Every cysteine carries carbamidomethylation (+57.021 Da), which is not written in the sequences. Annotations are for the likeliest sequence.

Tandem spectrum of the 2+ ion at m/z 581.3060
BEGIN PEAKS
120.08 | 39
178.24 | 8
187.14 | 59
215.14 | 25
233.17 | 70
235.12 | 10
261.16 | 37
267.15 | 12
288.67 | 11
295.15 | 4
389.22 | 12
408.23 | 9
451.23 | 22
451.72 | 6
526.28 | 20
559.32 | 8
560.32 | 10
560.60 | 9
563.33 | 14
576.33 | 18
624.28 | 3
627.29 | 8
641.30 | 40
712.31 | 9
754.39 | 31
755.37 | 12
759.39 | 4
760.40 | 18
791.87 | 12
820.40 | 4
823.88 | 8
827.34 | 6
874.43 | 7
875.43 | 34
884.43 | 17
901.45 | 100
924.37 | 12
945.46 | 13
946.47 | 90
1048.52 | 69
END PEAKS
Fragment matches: 120.08 = imm(F) | 233.17 = a2 | 261.16 = b2 | 267.15 = internal FF-CO | 295.15 = internal FF | 389.22 = y3 | 408.23 = b3 | 451.23 = y7^2 | 526.28 = y4 | 624.28 = y5-NH3 | 641.30 = y5 | 754.39 = y6 | 884.43 = y7-NH3 | 901.45 = y7 | 1048.52 = y8
Sequence: IFFIDHNQK (very strong)
PTMs: none | Elemental formula: C55H80N14O14 | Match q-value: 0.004 | Neutral mass: 1160.597 Da | Order not shown by the fragments: N7-K9

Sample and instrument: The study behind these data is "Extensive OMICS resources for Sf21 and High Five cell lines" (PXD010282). Species in the dataset: Spodoptera frugiperda and Trichoplusia ni. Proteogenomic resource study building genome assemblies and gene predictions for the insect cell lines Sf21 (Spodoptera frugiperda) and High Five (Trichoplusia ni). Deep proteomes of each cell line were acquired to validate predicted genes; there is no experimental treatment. The sample: strain: High Five; material: cells; extract: tryptic peptides, high pH reversed-phase prefractionated; method: MaxQuant Andromeda peak list, HCD FTMS. Proteins were subjected to digestion with trypsin. Multiply charged fragments may be listed at their singly charged m/z, since the data were charge-deconvoluted.